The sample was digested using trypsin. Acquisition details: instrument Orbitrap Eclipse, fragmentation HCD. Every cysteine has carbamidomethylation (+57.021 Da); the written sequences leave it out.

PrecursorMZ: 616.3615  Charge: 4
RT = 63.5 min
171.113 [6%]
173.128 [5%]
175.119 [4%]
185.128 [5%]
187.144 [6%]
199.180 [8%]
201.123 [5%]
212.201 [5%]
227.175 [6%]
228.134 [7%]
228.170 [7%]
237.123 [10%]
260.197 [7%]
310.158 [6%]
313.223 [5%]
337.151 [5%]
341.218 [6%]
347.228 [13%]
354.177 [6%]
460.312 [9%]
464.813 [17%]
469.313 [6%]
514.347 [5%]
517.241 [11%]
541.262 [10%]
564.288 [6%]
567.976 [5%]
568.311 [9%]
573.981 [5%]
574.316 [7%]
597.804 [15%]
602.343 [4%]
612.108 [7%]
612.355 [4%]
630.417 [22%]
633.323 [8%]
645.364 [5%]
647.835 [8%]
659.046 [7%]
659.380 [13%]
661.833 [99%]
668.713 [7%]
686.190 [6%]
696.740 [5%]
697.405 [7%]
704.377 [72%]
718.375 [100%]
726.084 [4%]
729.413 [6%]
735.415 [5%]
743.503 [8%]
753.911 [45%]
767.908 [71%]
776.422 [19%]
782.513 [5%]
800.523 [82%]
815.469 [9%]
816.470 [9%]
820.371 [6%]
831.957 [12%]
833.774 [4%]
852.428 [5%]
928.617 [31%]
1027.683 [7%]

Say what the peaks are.
ion	m/z
internal GI	171.11
internal LS-28	173.13
internal IA	185.13
internal IL-28	199.18
internal LS	201.12
internal IL	227.18
internal GLG	228.13
internal VK	228.17
y2	260.20
internal AGIV	341.22
y3	347.23
y4	460.31
y9^2	464.81
y10^2	514.35
b10^2	541.26
b17^3	573.98
b17^3 isotope	574.32
b11^2	597.80
parent-17^4	612.11
parent-17^4 isotope	612.36
y6	630.42
b12^2	633.32
b13^2	661.83
b14^2	718.38
y7	743.50
b15^2	767.91
y8-18	782.51
y8	800.52
b16^2	831.96
y9	928.62
y10	1027.68

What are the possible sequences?
YGERRGAAYGIAGIVKGLGILSLK [0.99]

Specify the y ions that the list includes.
y2, y3, y4, y6, y7, y8, y9 and y10.

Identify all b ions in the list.
b10, b11, b12, b13, b14, b15, b16 and b17.